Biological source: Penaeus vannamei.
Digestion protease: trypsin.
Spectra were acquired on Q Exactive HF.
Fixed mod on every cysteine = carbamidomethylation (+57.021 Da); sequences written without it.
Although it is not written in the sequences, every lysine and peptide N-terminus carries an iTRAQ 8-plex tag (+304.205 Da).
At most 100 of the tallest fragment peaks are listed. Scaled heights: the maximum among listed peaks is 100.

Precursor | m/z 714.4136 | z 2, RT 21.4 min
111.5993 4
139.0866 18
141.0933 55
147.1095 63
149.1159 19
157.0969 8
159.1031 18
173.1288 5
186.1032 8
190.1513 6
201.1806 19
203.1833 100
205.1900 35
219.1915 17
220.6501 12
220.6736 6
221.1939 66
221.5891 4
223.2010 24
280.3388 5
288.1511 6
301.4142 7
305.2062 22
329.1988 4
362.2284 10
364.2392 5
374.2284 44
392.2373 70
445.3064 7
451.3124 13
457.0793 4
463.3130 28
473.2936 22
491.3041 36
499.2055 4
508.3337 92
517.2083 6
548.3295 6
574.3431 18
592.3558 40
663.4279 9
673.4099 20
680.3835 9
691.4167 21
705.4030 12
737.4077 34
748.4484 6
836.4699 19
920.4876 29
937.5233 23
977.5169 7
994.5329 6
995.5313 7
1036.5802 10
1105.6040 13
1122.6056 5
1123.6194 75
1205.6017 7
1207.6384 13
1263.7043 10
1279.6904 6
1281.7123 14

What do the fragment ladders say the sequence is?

Charge 2+ and m/z 714.4136 put the neutral mass of the precursor at 1426.813 Da.

y ladder, starting at 19.018 for water plus a proton, read from the C-terminus:
y1 451.3124: +432.2946 = K(+304.21)
y2 508.3337: +57.0213 = G
y4 680.3835: +172.0498 = a gap that fits D + G (order open)
y5 737.4077: +57.0242 = G
y6 836.4699: +99.0622 = V
y7 937.5233: +101.0534 = T
y8 1036.5802: +99.0569 = V
Last y -> MH+ (whole peptide): 391.24 = S with the terminal +304.21

b ions, from the N-terminus, starting at a proton (1.007):
b1 392.2373: +391.2300 = S with the terminal +304.21
b2 491.3041: +99.0668 = V
b3 592.3558: +101.0517 = T
b4 691.4167: +99.0609 = V
b5 748.4484: +57.0317 = G
b7 920.4876: +172.0392 = a gap that fits D + G (order open)
b8 977.5169: +57.0293 = G
From the end of the b ladder to the whole peptide (MH+, less water): 432.29 = K(+304.21)

Reading, N- to C-terminus: SVTVG<gap 172.0392>GK (unresolved stretches are given as masses).

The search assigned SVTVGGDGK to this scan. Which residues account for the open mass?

172.0392: GD, 172.048 by calculation
Calculated mass 1426.824 Da; observed 1426.813 Da.

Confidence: 99%
Explained peaks: 364.2392 (a1) | 392.2373 (b1) | 451.3124 (y1) | 463.3130 (a2) | 473.2936 (b2-H2O) | 491.3041 (b2) | 508.3337 (y2) | 574.3431 (b3-H2O) | 592.3558 (b3) | 663.4279 (a4) | 673.4099 (b4-H2O) | 680.3835 (y4) | 691.4167 (b4) | 705.4030 (parent-H2O(2+)) | 737.4077 (y5) | 748.4484 (b5) | 836.4699 (y6) | 920.4876 (b7) | 937.5233 (y7) | 977.5169 (b8) | 1036.5802 (y8)